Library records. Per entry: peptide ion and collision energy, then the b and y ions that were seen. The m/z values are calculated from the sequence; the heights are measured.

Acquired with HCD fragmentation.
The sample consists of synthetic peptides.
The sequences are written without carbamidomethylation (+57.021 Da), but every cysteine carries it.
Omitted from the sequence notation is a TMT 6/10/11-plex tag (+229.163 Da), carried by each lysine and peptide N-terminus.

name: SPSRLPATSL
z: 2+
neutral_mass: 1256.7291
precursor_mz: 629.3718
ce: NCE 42
mz: [132.102, 219.134, 317.202, 320.182, 385.740, 391.219, 414.255, 434.266, 469.785, 471.274, 488.271, 501.287, 520.309, 563.825, 601.356, 657.388, 757.457, 770.472, 844.489, 867.525, 938.562, 941.541, 1039.610]
intensity: [21, 43, 100, 14, 12, 1, 2, 9, 14, 3, 36, 19, 15, 20, 7, 9, 3, 1, 4, 4, 2, 41, 2]
ion: ["y(1)", "y(2)", "b(1)", "y(3)", "b(5)^2", "y(4)", "b(2)", "b(6)^2", "b(7)^2", "y(9)^2", "y(5)", "b(3)", "b(8)^2", "b(9)^2", "y(6)", "b(4)", "y(7)", "b(5)", "y(8)", "b(6)", "b(7)", "y(9)", "b(8)"]

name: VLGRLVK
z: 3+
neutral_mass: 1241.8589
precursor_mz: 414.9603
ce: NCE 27
mz: [238.176, 328.226, 329.239, 372.768, 376.276, 384.768, 401.279, 434.303, 442.323, 457.821, 475.344, 499.344, 588.428]
intensity: [5, 82, 22, 4, 100, 12, 10, 26, 19, 26, 58, 10, 35]
ion: ["y(2)^2", "b(4)^2", "b(1)", "y(4)^2", "y(1)", "b(5)^2", "y(5)^2", "b(6)^2", "b(2)", "y(6)^2", "y(2)", "b(3)", "y(3)"]

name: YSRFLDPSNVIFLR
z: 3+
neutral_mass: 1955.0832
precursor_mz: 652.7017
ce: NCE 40
mz: [175.119, 288.203, 318.687, 392.221, 393.234, 435.271, 448.763, 480.266, 506.277, 548.355, 598.319, 636.367, 647.424, 655.341, 704.875, 761.467, 782.436, 783.435, 848.499, 896.519, 945.552, 1011.546, 1060.579, 1173.663, 1309.674, 1320.731]
intensity: [33, 4, 20, 6, 8, 13, 8, 5, 100, 8, 4, 1, 4, 29, 11, 7, 5, 5, 8, 2, 79, 8, 3, 1, 3, 1]
ion: ["y(1)", "y(2)", "b(3)^2", "b(4)^2", "b(1)", "y(3)", "b(5)^2", "b(2)", "b(6)^2", "y(4)", "b(8)^2", "b(3)", "y(5)", "b(9)^2", "b(10)^2", "y(6)", "y(13)^2", "b(4)", "y(7)", "b(5)", "y(8)", "b(6)", "y(9)", "y(10)", "b(9)", "y(11)"]

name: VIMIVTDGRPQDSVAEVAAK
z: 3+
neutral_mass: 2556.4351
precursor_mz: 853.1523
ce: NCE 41
mz: [329.239, 376.276, 442.323, 447.313, 518.350, 573.363, 607.860, 617.418, 672.372, 686.447, 746.461, 777.929, 778.933, 785.516, 817.498, 821.445, 836.447, 916.567, 936.505, 971.019, 1001.590, 1003.599, 1058.567, 1115.109, 1343.737]
intensity: [95, 100, 60, 34, 28, 76, 6, 19, 5, 45, 14, 10, 42, 20, 17, 5, 4, 7, 5, 11, 16, 15, 12, 5, 9]
ion: ["b(1)", "y(1)", "b(2)", "y(2)", "y(3)", "b(3)", "b(9)^2", "y(4)", "y(11)^2", "b(4)", "y(5)", "b(12)^2", "y(13)^2", "b(5)", "y(6)", "b(13)^2", "y(14)^2", "y(7)", "y(16)^2", "b(16)^2", "b(7)", "y(8)", "y(18)^2", "y(19)^2", "y(11)"]

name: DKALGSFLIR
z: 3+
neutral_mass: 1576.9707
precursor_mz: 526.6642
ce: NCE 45
mz: [175.119, 288.203, 345.197, 351.731, 387.250, 401.287, 438.769, 443.792, 472.302, 515.818, 548.355, 589.353, 617.398, 635.388, 645.895, 692.409, 702.455, 773.492, 805.493, 876.530, 886.576, 943.598, 1030.630, 1177.698]
intensity: [100, 9, 31, 12, 18, 6, 1, 15, 38, 81, 8, 25, 15, 6, 4, 20, 7, 3, 16, 16, 3, 4, 7, 2]
ion: ["y(1)", "y(2)", "b(1)", "b(2)^2", "b(3)^2", "y(3)", "y(8)^2", "b(4)^2", "b(5)^2", "b(6)^2", "y(4)", "b(7)^2", "y(9)^2", "y(5)", "b(8)^2", "y(6)", "b(2)", "b(3)", "y(7)", "y(8)", "b(4)", "b(5)", "b(6)", "b(7)"]

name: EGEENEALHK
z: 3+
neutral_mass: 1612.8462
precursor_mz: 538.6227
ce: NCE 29
mz: [257.171, 313.713, 349.232, 359.213, 376.276, 413.753, 416.234, 470.774, 513.335, 545.277, 619.796, 626.419, 628.328, 674.319, 697.456, 788.362, 917.405, 988.442, 1101.526]
intensity: [93, 30, 27, 3, 59, 2, 3, 9, 100, 15, 13, 28, 3, 21, 8, 34, 37, 53, 39]
ion: ["y(2)^2", "y(3)^2", "y(4)^2", "b(1)", "y(1)", "y(5)^2", "b(2)", "y(6)^2", "y(2)", "b(3)", "b(9)^2", "y(3)", "y(9)^2", "b(4)", "y(4)", "b(5)", "b(6)", "b(7)", "b(8)"]

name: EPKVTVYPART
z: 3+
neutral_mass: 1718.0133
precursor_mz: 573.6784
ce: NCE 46
mz: [120.066, 276.167, 359.213, 407.265, 444.257, 456.800, 507.323, 556.858, 607.320, 638.389, 680.911, 706.388, 807.436, 906.504]
intensity: [4, 5, 85, 34, 29, 28, 100, 58, 18, 16, 35, 33, 29, 23]
ion: ["y(1)", "y(2)", "b(1)", "b(3)^2", "y(4)", "b(4)^2", "b(5)^2", "b(6)^2", "y(5)", "b(7)^2", "y(10)^2", "y(6)", "y(7)", "y(8)"]

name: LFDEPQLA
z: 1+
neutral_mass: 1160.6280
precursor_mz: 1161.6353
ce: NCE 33
mz: [331.198, 343.254, 428.250, 490.323, 605.350, 734.392, 831.445, 959.504, 1072.588]
intensity: [1, 26, 8, 17, 100, 75, 6, 23, 12]
ion: ["y(3)", "b(1)", "y(4)", "b(2)", "b(3)", "b(4)", "b(5)", "b(6)", "b(7)"]